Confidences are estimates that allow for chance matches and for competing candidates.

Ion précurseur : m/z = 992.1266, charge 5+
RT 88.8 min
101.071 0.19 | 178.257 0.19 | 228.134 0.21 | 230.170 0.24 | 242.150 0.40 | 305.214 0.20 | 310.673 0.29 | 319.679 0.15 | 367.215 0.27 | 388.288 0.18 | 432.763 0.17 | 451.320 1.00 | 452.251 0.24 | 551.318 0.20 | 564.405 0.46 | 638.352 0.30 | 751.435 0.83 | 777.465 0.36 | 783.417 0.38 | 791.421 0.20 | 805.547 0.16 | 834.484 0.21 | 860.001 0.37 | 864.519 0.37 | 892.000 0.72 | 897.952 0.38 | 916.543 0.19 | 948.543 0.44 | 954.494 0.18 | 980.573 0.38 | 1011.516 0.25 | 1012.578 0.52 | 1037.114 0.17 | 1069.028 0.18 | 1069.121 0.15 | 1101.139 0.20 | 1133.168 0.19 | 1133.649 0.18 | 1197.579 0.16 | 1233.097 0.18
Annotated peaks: 101.07: immonium Q; 228.13: internal-QV; 242.15: internal-LQ; 305.21: whole tag; 451.32: y1; 452.25: b1; 551.32: b2; 564.41: y2; 638.35: b3; 751.44: b4; 777.47: b8²⁺; 783.42: y10²⁺; 791.42: internal-EK[+304.2071]ND; 805.55: y4; 834.48: b9²⁺; 864.52: b5; 892.00: b10²⁺; 897.95: y12²⁺; 948.54: b11²⁺; 954.49: y13²⁺; 1011.52: y14²⁺; 1012.58: b12²⁺; 1069.03: y15²⁺; 1069.12: b13²⁺; 1197.58: y17²⁺; 1233.10: y18²⁺
Candidate sequences:
  [+304.2071]-M[+15.9949]VSLLQEK[+304.2071]NDLQLQVQAEQDNLNDAEERC[+57.0215]DQLIK[+304.2071], probability 99%
Precursor mass error: +3.5 ppm | Matched intensity: 74% | Bonds covered: 21 of 33 | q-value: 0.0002 | Taxon: Mus musculus | Precursor neutral mass: 4955.597 Da | Residues whose order the peaks leave open: Q6-K8, Q14-Q16, E18-Q19, N23-D24, A25-D30, Q31-L32

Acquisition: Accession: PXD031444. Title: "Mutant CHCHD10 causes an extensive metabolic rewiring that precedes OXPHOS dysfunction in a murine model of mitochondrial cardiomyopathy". The analysed material came from Mus musculus. Sample details: material: heart. Proteolysis was carried out with trypsin. Instrument used: Orbitrap Fusion Lumos. Fragmentation used: HCD.